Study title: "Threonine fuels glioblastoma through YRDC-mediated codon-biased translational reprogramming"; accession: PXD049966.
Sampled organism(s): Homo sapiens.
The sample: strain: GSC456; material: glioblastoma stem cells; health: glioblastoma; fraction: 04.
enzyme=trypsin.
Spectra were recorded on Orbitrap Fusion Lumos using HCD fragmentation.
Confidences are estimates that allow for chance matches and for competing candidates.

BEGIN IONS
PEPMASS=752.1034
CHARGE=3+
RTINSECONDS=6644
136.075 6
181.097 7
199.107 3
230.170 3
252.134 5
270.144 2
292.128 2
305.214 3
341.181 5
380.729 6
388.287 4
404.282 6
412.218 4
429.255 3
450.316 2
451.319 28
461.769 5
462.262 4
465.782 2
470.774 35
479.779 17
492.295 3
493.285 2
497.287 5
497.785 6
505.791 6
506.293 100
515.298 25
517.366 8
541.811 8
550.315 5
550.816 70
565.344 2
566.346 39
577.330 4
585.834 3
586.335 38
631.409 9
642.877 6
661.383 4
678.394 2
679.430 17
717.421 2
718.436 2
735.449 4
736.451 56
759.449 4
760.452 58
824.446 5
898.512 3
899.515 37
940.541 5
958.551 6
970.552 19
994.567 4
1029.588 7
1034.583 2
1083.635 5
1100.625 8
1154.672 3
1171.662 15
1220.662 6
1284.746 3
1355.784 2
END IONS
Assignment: [TMTpro]-VINEPTAAALAYGLDK[TMTpro]
Reliability: 99%
Formula: C90[13C]14H170N20[15N]4O30; Precursor error: +0.8 ppm; Bond coverage: 14 of 15; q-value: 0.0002; Protein's organism: Homo sapiens; Measured neutral mass: 2253.288 Da; Residues the ladder does not order: P5-T6
Peak identities:
y1+	451.32
y2+	566.35
y3+	679.43
y4+	736.45
y5+	899.52
y6+	970.55
y7+	1083.64
y8+	1154.67
b1+	404.28
b2+	517.37
b3+	631.41
b4+	760.45
b6+	958.55
b7+	1029.59
b8+	1100.63
b9+	1171.66
b10+	1284.75
b11+	1355.78
y4-H2O+	718.44
b6-H2O+	940.54
int. PT-H2O	181.10
int. PT	199.11
int. PTA-H2O	252.13
int. PTA	270.14
int. AYG	292.13
int. PTAA	341.18
int. PTAAA	412.22
immonium Y	136.08
intact tag	305.21